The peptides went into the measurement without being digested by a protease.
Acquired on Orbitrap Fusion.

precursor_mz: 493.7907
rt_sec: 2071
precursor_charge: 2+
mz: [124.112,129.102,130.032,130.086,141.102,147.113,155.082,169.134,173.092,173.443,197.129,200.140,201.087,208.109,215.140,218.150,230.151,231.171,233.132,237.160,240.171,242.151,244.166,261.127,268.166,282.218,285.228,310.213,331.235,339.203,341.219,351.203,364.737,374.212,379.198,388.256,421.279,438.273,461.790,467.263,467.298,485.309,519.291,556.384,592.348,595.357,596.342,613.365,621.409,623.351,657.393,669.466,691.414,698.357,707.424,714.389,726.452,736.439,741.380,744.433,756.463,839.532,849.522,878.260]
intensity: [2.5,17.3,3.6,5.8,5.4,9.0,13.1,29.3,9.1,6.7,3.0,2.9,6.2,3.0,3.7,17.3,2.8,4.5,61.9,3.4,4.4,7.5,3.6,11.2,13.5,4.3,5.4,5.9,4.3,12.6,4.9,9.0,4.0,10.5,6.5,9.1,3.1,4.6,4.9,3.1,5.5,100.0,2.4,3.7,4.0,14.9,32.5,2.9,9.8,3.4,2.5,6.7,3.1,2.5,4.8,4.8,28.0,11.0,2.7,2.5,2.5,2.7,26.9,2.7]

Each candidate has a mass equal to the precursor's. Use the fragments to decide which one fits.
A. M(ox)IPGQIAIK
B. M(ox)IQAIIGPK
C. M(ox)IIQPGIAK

Option: C; peptide: M(ox)IIQPGIAK. Counting the matched b and y ions gives 5 for A, 5 for B and 10 for C.

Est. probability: 0.99
Fragment assignments: 129.102 [y1-H2O] | 130.086 [y1-NH3] | 147.113 [y1] | 155.082 [internal PG] | 197.129 [b2-CH4SO] | 200.140 [y2-H2O] | 218.150 [y2] | 233.132 [a2] | 242.151 [internal IQ] | 261.127 [b2] | 268.166 [internal PGI] | 310.213 [b3-CH4SO] | 331.235 [y3] | 339.203 [internal IQP] | 374.212 [b3] | 388.256 [y4] | 438.273 [b4-CH4SO] | 461.790 [precursor-CH4SO²⁺] | 485.309 [y5] | 592.348 [b6-CH4SO] | 596.342 [y6-NH3] | 613.365 [y6] | 726.452 [y7] | 839.532 [y8]